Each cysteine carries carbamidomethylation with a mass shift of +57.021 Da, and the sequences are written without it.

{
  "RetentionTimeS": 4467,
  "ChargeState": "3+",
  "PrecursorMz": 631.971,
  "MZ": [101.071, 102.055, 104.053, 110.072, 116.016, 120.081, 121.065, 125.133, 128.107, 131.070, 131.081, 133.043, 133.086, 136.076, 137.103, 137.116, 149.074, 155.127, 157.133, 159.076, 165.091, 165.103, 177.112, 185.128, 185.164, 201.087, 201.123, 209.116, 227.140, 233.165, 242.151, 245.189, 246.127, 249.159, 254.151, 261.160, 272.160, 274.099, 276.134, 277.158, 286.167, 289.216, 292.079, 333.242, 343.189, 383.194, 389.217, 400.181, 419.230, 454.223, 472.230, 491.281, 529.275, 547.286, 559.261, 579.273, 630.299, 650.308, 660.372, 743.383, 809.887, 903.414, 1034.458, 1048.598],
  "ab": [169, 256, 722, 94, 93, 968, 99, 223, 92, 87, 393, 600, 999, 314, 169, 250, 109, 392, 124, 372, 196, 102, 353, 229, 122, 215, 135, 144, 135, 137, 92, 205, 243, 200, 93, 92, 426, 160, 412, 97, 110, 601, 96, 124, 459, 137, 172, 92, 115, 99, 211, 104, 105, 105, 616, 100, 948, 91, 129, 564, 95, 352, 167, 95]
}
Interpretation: SALFQLAEMCLASEGMK(+8) [0.99]
Elemental formula: C74[13C]6H132N18[15N]2O26S3; Calculated monoisotopic mass: 1892.8926 Da; Bonds covered: 14 of 16; Observed mass: 1892.891 Da
Fragment assignments: 101.07: Imm-Q; 102.06: Imm-E; 104.05: Imm-M; 120.08: Imm-F; 131.08: a2; 133.04: Imm-C(cam); 137.12: y1-H2O; 155.13: y1; 157.13: int(AL-CO); 159.08: b2; 185.13: int(AL); 201.09: int(AE); 233.17: int(LF-CO); 242.15: int(QL); 254.15: b3-H2O; 261.16: int(LF); 272.16: b3; 276.13: int(FQ); 286.17: y2; 292.08: int(MC); 343.19: y3; 389.22: int(LFQ); 419.23: b4; 454.22: y4-H2O; 472.23: y4; 529.28: b5-H2O; 547.29: b5; 559.26: y5; 630.30: y6; 660.37: b6; 743.38: y7; 903.41: y8; 1034.46: y9

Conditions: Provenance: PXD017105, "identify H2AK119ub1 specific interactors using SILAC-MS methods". Sample source (organism): Homo sapiens. Conditions of this sample: strain: HEK293T; material: nuclear extract pull-down; extract: mononucleosome pull-down, in-gel digest; bait: H2AK119ub1 mononucleosome and unmodified H2A mononucleosome mixed. Protein cleavage by trypsin. Fragmentation by HCD; spectra measured on Q Exactive.